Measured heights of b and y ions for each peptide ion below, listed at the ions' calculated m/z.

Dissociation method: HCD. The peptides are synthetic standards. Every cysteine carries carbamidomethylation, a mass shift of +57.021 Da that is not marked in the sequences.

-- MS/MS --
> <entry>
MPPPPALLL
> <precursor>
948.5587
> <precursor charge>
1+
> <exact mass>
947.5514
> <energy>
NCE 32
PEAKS
817.518	45 = y8+
720.465	100 = y7+
623.413	99 = y6+
526.360	15 = y5+
423.206	14 = b4+
326.153	51 = b3+

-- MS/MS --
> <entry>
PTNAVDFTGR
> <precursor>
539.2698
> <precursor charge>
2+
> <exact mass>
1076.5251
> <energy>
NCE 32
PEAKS
980.480	76 = y9+
879.432	100 = y8+
765.389	47 = y7+
694.352	64 = y6+
598.283	10 = b6+
595.283	87 = y5+
490.743	9 = y9++
483.256	12 = b5+
480.257	43 = y4+
384.188	36 = b4+
333.188	15 = y3+
313.151	26 = b3+
232.140	7 = y2+
199.108	54 = b2+
175.119	39 = y1+

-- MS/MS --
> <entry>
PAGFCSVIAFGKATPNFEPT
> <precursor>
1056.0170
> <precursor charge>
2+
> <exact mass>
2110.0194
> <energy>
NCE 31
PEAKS
1407.709	23 = b14+
1392.716	10 = y13+
1279.632	26 = y12+
1208.595	10 = y11+
1061.526	24 = y10+
1050.508	7 = b10+
1004.505	6 = y9+
947.961	17 = b18++
903.439	40 = b9+
832.402	37 = b8+
805.373	19 = y7+
719.318	38 = b7+
704.325	37 = y6+
620.250	10 = b6+
533.218	31 = b5+
373.187	25 = b4+
226.119	26 = b3+
217.118	100 = y2+
120.066	5 = y1+

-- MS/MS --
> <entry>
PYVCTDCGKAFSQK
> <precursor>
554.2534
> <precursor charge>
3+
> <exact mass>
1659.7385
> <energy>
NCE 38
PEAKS
1301.561	10 = y11+
1141.531	16 = y10+
1040.483	15 = y9+
953.349	1 = b8+
925.456	16 = y8+
896.328	1 = b7+
782.350	10 = y13++
765.425	16 = y7+
736.297	7 = b6+
708.404	6 = y6+
700.818	18 = y12++
651.284	28 = y11++
621.270	3 = b5+
580.309	31 = y5+
576.744	3 = b10++
571.269	10 = y10++
520.745	4 = y9++
520.222	7 = b4+
509.272	61 = y4+
463.232	12 = y8++
362.203	69 = y3+
360.192	16 = b3+
275.171	18 = y2+
261.123	100 = b2+
255.140	1 = y4++
147.113	63 = y1+

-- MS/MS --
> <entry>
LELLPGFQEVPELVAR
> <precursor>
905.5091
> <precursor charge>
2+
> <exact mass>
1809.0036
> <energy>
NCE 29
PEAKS
1454.800	5 = y13+
1341.716	95 = y12+
1244.663	7 = y11+
1187.642	8 = y10+
1040.573	16 = y9+
912.515	11 = y8+
784.446	6 = y14++
783.472	13 = y7+
727.904	13 = y13++
684.404	39 = y6+
671.362	93 = y12++
469.302	10 = b4+
356.218	100 = b3+
246.156	4 = y2+
243.134	75 = b2+
175.119	12 = y1+

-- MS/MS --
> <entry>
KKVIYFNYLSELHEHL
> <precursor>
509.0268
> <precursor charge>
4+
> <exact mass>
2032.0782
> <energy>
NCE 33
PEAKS
1140.568	5 = y9+
1056.588	2 = b8+
977.505	27 = y8+
893.524	9 = b7+
864.421	100 = y7+
777.389	18 = y6+
701.344	8 = y11++
648.346	30 = y5+
632.413	29 = b5+
627.809	19 = y10++
570.788	28 = y9++
535.262	49 = y4+
528.797	3 = b8++
500.282	4 = b12+++
489.256	60 = y8++
469.350	21 = b4+
447.266	4 = b7++
432.714	82 = y7++
398.203	21 = y3+
390.244	5 = b6++
389.198	4 = y6++
380.861	3 = y9+++
356.266	12 = b3+
324.677	16 = y5++
316.710	3 = b5++
269.161	38 = y2+
268.135	9 = y4++
257.197	11 = b2+
132.102	35 = y1+
129.102	37 = b2++

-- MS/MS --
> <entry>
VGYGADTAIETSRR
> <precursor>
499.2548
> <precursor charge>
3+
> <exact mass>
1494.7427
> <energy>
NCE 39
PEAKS
1176.597	2 = y11+
1119.575	1 = y10+
1048.538	2 = y9+
933.511	2 = y8+
832.464	4 = y7+
761.426	5 = y6+
698.844	60 = y13++
670.334	24 = y12++
661.323	3 = b13++
648.342	8 = y5+
588.802	80 = y11++
560.291	17 = y10++
524.773	16 = y9++
519.300	10 = y4+
467.259	100 = y8++
418.252	2 = y3+
416.735	11 = y7++
381.217	9 = y6++
377.182	1 = b4+
331.220	2 = y2+
324.675	3 = y5++
320.160	1 = b3+
260.154	6 = y4++
175.119	44 = y1+
157.097	19 = b2+

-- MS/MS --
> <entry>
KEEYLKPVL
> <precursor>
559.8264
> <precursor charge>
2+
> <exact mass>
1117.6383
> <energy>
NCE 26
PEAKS
990.551	60 = y8+
987.551	17 = b8+
861.508	52 = y7+
791.430	89 = b6+
732.465	23 = y6+
663.335	47 = b5+
494.279	83 = b8++
456.318	18 = y4+
444.745	18 = b7++
328.223	100 = y3+
258.145	16 = b2+
132.102	37 = y1+

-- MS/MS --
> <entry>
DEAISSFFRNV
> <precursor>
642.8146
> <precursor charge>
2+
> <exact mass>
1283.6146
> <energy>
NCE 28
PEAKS
1167.543	1 = b10+
1053.500	3 = b9+
1040.552	10 = y9+
969.515	17 = y8+
897.399	1 = b8+
856.431	92 = y7+
769.399	22 = y6+
750.330	1 = b7+
682.367	11 = y5+
603.262	1 = b6+
584.275	1 = b10++
535.299	13 = y4+
527.254	1 = b9++
520.780	1 = y9++
516.230	4 = b5+
485.261	2 = y8++
429.198	14 = b4+
428.719	1 = y7++
388.230	7 = y3+
316.114	100 = b3+
245.077	54 = b2+
232.129	3 = y2+
118.086	1 = y1+

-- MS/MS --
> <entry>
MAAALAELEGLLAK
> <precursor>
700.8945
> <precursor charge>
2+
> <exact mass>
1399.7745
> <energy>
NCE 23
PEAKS
1056.630	34 = y10+
943.546	100 = y9+
872.509	67 = y8+
743.466	22 = y7+
630.382	42 = y6+
529.280	42 = b6+
501.340	40 = y5+
458.243	77 = b5+
345.159	83 = b4+
331.234	37 = y3+
274.122	55 = b3+
218.150	45 = y2+
203.085	55 = b2+
147.113	52 = y1+